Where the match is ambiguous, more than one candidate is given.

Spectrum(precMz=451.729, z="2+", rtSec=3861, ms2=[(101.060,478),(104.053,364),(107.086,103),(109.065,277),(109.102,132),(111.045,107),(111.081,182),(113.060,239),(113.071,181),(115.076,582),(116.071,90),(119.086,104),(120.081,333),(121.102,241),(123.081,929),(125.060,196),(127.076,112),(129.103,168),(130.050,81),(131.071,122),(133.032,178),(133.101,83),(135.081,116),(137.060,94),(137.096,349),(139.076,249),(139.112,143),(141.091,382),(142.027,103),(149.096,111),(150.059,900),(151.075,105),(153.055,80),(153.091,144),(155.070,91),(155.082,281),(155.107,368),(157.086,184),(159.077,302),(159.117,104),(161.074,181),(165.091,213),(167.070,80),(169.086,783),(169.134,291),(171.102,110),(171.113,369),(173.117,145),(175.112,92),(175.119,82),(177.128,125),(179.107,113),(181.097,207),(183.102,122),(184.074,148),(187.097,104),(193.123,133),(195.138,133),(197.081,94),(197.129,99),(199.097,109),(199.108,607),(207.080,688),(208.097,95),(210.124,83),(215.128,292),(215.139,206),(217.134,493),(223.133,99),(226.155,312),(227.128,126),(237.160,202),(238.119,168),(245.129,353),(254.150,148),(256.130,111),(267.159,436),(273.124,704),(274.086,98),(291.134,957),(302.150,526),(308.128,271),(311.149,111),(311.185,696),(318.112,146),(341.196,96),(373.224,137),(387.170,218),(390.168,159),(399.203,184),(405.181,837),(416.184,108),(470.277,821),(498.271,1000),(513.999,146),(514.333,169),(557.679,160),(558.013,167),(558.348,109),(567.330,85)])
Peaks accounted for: 104.053 -> imm(M), 120.081 -> imm(F), 150.059 -> y1, 207.080 -> y2, 217.134 -> a2, 238.119 -> int. PTG-H2O, 245.129 -> b2, 254.150 -> int. GPV, 256.130 -> int. PTG, 302.150 -> b3, 308.128 -> y3, 387.170 -> y4-H2O, 399.203 -> b4, 405.181 -> y4, 470.277 -> a5, 498.271 -> b5
Shortlist:
#1 PFGPVPTGM (prob. 0.99)
Modified residues: none | Chemical formula: C42H63N9O11S | Calculated monoisotopic mass: 901.4368 Da | Explained intensity: 29% | Backbone bonds with an ion: 7 of 8 | Protein: MAPK-interacting and spindle-stabilizing protein-like (Mapk1ip1l, Q8BH93) | Order not shown by the fragments: P1-F2

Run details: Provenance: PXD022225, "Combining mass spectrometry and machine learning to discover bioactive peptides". This sample is of Mus musculus origin. The peptides under study were measured in the absence of a protease digestion step. These are HCD spectra.